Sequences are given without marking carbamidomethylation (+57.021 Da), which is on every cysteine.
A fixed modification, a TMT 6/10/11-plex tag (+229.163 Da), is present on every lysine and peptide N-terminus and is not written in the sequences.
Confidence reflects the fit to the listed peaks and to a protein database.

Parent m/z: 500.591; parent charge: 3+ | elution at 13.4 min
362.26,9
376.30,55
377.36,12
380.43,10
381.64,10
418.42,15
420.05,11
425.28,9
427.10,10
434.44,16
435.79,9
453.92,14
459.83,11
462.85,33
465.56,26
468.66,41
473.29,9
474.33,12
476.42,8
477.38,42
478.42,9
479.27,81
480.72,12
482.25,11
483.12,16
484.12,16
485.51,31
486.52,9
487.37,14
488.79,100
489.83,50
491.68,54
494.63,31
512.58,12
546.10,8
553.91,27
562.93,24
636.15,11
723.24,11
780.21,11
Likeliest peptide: CM[Oxidation]VSGSEQK
Match probability: 90%
Modified residues: oxidation on M2
Elemental formula: C55[13C]8H108N14[15N]2O21S2
Explained intensity: 20%
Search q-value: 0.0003
Protein match: Cap-specific mRNA (nucleoside-2'-O-)-methyltransferase 1 (CMTR1, Q8N1G2)
Position in protein: 593-601
Organism: Homo sapiens
Order taken from the database: C1-M2, V3-S4, E7-Q8
Peak identities: 376.30 [y1]; 494.63 [precursor-H2O 3+]; 562.93 [b8 2+]; 434.44 [b6 2+]; 377.36 [y1 13C]; 723.24 [b4]; 482.25 [y7 2+]; 780.21 [b5]; 362.26 [b4 2+ or a1]

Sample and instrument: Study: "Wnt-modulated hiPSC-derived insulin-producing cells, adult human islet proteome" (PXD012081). The sample originates from Homo sapiens. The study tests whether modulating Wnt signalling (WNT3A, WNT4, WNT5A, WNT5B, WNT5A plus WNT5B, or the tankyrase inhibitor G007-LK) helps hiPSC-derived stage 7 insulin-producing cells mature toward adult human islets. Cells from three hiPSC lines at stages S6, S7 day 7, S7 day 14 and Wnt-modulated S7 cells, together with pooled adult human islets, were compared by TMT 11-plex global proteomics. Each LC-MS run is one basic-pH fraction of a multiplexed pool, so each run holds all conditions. Experimental condition: run type: fraction series; material: hiPSC-derived pancreatic endocrine cells and adult pancreatic islets (mixed in TMT pool); extract: basic pH reversed-phase peptide fraction. Peptides were generated by digestion with trypsin. These are CID spectra acquired on Orbitrap Fusion. Fragment masses are of low resolution, good to about 0.5 m/z.